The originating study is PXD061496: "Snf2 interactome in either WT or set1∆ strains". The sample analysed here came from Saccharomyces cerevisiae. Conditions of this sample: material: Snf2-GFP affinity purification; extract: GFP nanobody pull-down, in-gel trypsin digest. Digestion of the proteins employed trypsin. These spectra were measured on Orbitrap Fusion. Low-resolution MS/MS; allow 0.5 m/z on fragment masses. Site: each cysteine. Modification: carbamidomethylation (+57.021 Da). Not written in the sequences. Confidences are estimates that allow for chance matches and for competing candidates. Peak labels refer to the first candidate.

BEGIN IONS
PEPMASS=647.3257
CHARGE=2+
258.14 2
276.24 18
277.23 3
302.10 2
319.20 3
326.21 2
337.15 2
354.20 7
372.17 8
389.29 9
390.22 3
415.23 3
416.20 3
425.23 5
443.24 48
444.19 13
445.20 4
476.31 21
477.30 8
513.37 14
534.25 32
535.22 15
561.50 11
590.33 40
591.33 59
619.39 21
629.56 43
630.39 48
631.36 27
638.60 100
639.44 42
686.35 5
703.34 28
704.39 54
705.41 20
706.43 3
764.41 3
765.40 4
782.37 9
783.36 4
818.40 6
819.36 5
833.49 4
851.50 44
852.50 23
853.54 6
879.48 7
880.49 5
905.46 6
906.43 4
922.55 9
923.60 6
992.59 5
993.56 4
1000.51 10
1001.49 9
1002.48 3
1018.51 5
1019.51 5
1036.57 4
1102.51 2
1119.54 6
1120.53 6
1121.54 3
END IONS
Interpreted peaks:
y2 +TR	276.24
y3 +L	389.29
y4 +S	476.31
y5 +D	591.33
y6 +L	704.39
y7 +F	851.50
y8 +A	922.55
y9 +N	1036.57
b3 +(fo)-QTN	372.17
b4 +A	443.24
b5 +F	590.33
b6 +L	703.34
b7 +D	818.40
b9 +SL	1018.51
b10 +T	1119.54
y7-H2O	833.49
y9-NH3	1019.51
b3-H2O	354.20
b4-H2O	425.23
b9-H2O	1000.51
b10-NH3	1102.51
a4	415.23
prec-H2O++	638.60
y3 13C	390.22
b4 13C	444.19
y4 13C	477.30
y6 13C	705.41
y7 13C	852.50
y8 13C	923.60
Proposed peptide: (fo)-QTNAFLDSLTR - strong, 90%
Mods: formylation on the N-terminus
Molecular formula: C55H88N16O20
Calculated monoisotopic mass: 1292.6361 Da
Error: +0.6 ppm
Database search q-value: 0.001
Source protein: Transcription regulatory protein SNF2 (SNF2, P22082)
Taxon: Saccharomyces cerevisiae
Residues whose order the peaks leave open: Q1-T2